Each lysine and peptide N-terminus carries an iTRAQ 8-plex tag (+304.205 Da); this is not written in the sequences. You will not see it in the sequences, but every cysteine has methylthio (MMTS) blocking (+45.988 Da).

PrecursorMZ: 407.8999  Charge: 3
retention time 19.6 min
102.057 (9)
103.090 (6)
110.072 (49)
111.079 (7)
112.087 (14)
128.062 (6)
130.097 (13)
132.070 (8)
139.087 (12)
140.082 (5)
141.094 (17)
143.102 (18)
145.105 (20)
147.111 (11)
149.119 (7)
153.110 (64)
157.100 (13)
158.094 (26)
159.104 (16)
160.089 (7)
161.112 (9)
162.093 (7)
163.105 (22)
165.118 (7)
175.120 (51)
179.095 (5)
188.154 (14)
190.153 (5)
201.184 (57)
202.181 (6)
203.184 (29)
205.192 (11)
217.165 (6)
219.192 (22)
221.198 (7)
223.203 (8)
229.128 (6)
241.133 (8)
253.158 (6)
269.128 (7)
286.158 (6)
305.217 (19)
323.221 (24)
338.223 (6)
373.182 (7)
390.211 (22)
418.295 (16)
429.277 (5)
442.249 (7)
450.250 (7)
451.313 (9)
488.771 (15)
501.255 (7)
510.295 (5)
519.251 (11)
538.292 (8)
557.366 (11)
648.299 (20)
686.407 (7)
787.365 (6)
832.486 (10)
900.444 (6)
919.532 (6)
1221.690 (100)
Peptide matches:
1) IREESGAR | secure
PTMs: only the fixed ones
Formula: C43[13C]7H88N17[15N]O17
Theoretical neutral mass: 1220.6780 Da
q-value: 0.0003
From protein: Poly(rC)-binding protein 1 (PCBP1, Q15365)
Position in protein: 39-46
Organism: Homo sapiens
Residues the ladder does not order: none
Interpreted peaks: 175.120 y1 | 390.211 y4 | 519.251 y5 | 648.299 y6 | 418.295 b1 | 832.486 b4 | 919.532 b5 | 488.771 b6 2+ | 158.094 y1-NH3 | 229.128 y2-NH3 | 373.182 y4-NH3 | 787.365 y7-NH3 | 557.366 b2-NH3 | 686.407 b3-NH3 | 1221.690 parent | 102.057 immonium E | 112.087 immonium R-NH3

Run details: Sample species: Homo sapiens. Digestion: trypsin. Spectrometer: TripleTOF 5600.